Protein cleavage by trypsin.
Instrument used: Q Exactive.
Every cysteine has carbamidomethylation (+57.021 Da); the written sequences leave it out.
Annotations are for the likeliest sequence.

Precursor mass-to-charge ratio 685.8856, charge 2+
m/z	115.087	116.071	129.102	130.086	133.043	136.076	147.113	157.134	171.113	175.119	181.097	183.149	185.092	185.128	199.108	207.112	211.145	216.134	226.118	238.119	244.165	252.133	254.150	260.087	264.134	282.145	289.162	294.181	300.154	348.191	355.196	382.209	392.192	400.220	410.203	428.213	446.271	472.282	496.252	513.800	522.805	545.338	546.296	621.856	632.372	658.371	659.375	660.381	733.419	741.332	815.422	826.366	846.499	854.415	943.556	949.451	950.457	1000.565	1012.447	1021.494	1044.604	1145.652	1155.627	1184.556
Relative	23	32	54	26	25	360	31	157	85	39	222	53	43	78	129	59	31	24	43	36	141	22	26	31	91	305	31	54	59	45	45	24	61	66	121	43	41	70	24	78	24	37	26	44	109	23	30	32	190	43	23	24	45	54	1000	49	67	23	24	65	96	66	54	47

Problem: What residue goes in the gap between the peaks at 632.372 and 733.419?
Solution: The distance between the peaks is 101.047, which fits the residue mass of threonine (T), 101.048.

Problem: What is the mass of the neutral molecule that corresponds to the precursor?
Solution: (m/z − 1.00728) × 2 = 1369.757 Da.

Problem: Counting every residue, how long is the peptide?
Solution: 14 residues long.

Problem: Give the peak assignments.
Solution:
175.119  y1
446.271  y4
545.338  y5
632.372  y6
733.419  y7
846.499  y8
943.556  y9
472.282  y9^2
1044.604  y10
522.805  y10^2
1145.652  y11
621.856  y12^2
226.118  b3
428.213  b5
513.800  y10-H2O^2
410.203  b5-H2O
400.220  a5
282.145  PTT-H2O internal
300.154  PTT internal

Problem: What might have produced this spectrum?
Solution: GAPTTPLTSVAVTR (99%)

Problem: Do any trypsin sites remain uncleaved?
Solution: None.

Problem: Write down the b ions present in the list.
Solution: b3 and b5.

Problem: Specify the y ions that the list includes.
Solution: y1, y4, y5, y6, y7, y8, y9, y10, y11 and y12.